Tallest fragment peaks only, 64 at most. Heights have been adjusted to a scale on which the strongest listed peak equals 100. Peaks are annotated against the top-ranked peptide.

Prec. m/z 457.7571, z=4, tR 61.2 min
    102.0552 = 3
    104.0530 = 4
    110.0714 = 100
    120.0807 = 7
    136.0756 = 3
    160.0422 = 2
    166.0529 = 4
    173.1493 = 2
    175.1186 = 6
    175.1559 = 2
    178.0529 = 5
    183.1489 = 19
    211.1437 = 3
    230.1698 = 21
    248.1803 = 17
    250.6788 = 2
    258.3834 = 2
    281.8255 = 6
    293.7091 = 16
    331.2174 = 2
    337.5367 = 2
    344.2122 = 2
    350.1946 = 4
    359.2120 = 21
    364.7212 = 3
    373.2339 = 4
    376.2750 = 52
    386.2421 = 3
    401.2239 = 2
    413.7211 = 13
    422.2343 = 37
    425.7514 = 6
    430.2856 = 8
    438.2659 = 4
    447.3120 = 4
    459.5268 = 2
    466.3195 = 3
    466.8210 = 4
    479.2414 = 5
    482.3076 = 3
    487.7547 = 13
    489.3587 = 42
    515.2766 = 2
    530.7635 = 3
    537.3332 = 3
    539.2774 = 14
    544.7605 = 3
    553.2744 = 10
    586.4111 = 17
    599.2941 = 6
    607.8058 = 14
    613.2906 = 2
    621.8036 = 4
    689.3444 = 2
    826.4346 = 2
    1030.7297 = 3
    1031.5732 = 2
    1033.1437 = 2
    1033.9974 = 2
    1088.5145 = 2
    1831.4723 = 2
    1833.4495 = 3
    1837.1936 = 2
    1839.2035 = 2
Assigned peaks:
- imm(H), 110.07
- y_1, 376.28
- y_2, 489.36
- b_5^2, 422.23
- whole tag, 230.17
- int PL-CO, 183.15
- y_3, 586.41
- y_3^2, 293.71
- b_6^2, 487.75
- b_5-NH3^2, 413.72
- b_7^2, 553.27
- b_5^3, 281.83
- b_6-NH3^2, 479.24
- imm(M), 104.05
- b_8^2, 621.80
- b_4^2, 364.72
- int PL, 211.14
- b_7-NH3^2, 544.76
- imm(E), 102.06
- b_8-NH3^2, 613.29
- b_7-NH3, 1088.51
- b_5-NH3, 826.43
Call: [TMT6plex]-RRGEDMMHPLK[TMT6plex]
Est. probability: 99%
Mods: a TMT 6/10/11-plex tag on the N-terminus and a TMT 6/10/11-plex tag on K11
Precursor error: -1.1 ppm
Protein match: DnaJ homolog subfamily A member 2 (Dnaja2, Q9QYJ0)
Location: 111-121
Taxon: Mus musculus

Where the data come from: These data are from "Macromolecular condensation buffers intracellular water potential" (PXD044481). Sample from Mus musculus. Experimental condition: material: primary lung fibroblasts; tmt channels: control, hypoosmotic, hyperosmotic, low temperature, high temperature (duplicates) mixed in one run. Protease for the digest: trypsin. The mass spectrometer used was Q Exactive, with HCD as the fragmentation method.